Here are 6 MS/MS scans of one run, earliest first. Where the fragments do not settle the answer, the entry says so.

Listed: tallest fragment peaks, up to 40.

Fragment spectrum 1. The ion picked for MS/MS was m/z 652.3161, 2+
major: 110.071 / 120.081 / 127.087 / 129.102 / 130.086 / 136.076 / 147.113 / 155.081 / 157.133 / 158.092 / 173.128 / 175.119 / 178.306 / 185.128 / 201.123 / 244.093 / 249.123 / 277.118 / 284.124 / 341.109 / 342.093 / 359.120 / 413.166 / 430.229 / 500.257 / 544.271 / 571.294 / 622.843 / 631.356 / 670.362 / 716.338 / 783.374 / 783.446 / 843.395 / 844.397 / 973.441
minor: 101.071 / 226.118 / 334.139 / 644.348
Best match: ALFEGAGNNPGEK
Posterior probability: 0.90
Could also be: -
Intensity explained: 38%
Ions assigned:
y1	147.113
y4	430.229
y5	544.271
y9	843.395
b2	185.128
y1-H2O	129.102
y1-NH3	130.086
a2	157.133
internal-PGE	284.124
internal-FEG	334.139
Imm-F	120.081

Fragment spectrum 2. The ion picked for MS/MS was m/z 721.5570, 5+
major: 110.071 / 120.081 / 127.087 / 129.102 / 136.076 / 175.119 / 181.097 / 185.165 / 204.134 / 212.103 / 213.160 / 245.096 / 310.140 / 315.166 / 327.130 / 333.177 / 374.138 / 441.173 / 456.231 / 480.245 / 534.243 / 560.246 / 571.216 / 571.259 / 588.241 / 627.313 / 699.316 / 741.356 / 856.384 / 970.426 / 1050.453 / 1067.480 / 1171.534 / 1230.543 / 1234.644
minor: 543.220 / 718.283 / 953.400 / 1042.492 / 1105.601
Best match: M(ox)PEPVLQVARPEDEVLQEEVKEETLQDGSHR
Posterior probability: 0.90
Could also be: -
Intensity explained: 19%
Ions assigned:
y1	175.119
y4	456.231
y5	571.259
y6	699.316
y9	1042.492
y10	1171.534
b2	245.096
b3	374.138
b2-CH4SO	181.097
b3-CH4SO	310.140
Imm-H	110.071
Likely also present: VLYPNDNFFEGK (2+), giving y2 204.134, b2 213.160, y3 333.177, y4 480.245, y5 627.313, y6 741.356, y7 856.384, y8 970.426, y9 1067.480, y10 1230.543

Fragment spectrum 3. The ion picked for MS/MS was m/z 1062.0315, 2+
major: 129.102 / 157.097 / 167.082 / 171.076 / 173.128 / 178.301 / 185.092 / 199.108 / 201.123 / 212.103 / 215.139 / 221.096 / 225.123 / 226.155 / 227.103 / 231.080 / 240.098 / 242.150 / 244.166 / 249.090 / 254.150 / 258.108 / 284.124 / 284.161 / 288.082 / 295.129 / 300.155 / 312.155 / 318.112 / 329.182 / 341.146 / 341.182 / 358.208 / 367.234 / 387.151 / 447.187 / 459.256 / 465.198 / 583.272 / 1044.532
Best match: M(ox)TSSTSIQIVGDDLTVTNPK
Posterior probability: 0.60
Could also be: -
Ions assigned:
y2	244.166
y3	358.208
y4	459.256
b2	249.090
y1-H2O	129.102
y2-H2O	226.155
y3-NH3	341.182
b2-CH4SO	185.092
b2-H2O	231.080
b3-H2O	318.112
a2	221.096
internal-GDD	288.082
internal-SIQ	329.182
internal-VGDD	387.151

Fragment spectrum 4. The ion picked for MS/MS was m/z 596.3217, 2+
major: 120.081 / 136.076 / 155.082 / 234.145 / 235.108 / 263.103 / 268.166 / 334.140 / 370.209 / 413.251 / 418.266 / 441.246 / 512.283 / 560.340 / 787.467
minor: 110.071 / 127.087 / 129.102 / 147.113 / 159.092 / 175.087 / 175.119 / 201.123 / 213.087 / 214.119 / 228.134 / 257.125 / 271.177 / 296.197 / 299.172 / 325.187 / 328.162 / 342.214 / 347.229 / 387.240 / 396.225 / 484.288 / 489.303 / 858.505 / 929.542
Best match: DFAAGGIAAAISK
Posterior probability: 0.99
Could also be: -
Intensity explained: 63%
Ions assigned:
y1	147.113
y2	234.145
y3	347.229
y4	418.266
y5	489.303
y6	560.340
y9	787.467
y10	858.505
y11	929.542
b2	263.103
b3	334.140
y1-H2O	129.102
a2	235.108
internal-IS	201.123
internal-AAA	214.119
internal-GGI	228.134
internal-AAGG	257.125
internal-AGGI	299.172
Imm-F	120.081

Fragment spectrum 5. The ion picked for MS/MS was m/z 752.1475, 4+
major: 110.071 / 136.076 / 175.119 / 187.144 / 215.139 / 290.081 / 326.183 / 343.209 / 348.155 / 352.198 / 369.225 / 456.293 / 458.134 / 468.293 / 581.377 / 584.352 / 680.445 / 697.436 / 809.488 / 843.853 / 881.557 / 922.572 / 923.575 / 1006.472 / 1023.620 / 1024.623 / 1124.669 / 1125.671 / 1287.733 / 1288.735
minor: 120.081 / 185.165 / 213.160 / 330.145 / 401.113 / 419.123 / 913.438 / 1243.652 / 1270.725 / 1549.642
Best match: VIIHEDYNDLRIEDGNDIALIQLPAR
Posterior probability: 0.90
Could also be: -
Intensity explained: 23%
Ions assigned:
y1	175.119
y3	343.209
y4	456.293
y5	584.352
y6	697.436
y8	881.557
b2	213.160
b17^2	1006.472
y3-NH3	326.183
a2	185.165
Imm-H	110.071
Imm-Y	136.076

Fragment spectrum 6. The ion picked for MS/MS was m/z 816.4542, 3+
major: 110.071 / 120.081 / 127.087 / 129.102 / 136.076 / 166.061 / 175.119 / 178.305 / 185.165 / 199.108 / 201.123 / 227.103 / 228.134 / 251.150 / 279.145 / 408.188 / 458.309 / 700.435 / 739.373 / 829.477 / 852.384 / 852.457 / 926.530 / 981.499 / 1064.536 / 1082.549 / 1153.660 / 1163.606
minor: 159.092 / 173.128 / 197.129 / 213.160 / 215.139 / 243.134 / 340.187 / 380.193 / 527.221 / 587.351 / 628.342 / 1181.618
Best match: VLSSSHQIETVLNIPEIEGILR
Posterior probability: 0.99
Could also be: -
Intensity explained: 67%
Ions assigned:
y1	175.119
y4	458.309
y5	587.351
y6	700.435
y7	829.477
y8	926.530
y10	1153.660
b2	213.160
b7	739.373
b8	852.457
b9	981.499
b10	1082.549
b11	1181.618
b10-H2O	1064.536
b11-H2O	1163.606
a2	185.165
internal-LS-CO	173.128
internal-PE-CO	199.108
internal-LS	201.123
internal-IE-CO	215.139
internal-PE	227.103
internal-LN	228.134
internal-IE	243.134
internal-IPE	340.187
Imm-H	110.071

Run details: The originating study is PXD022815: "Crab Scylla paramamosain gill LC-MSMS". The sample derives from Scylla paramamosain. Digestion protease: trypsin. MS/MS on Orbitrap Fusion Lumos, fragmentation by HCD.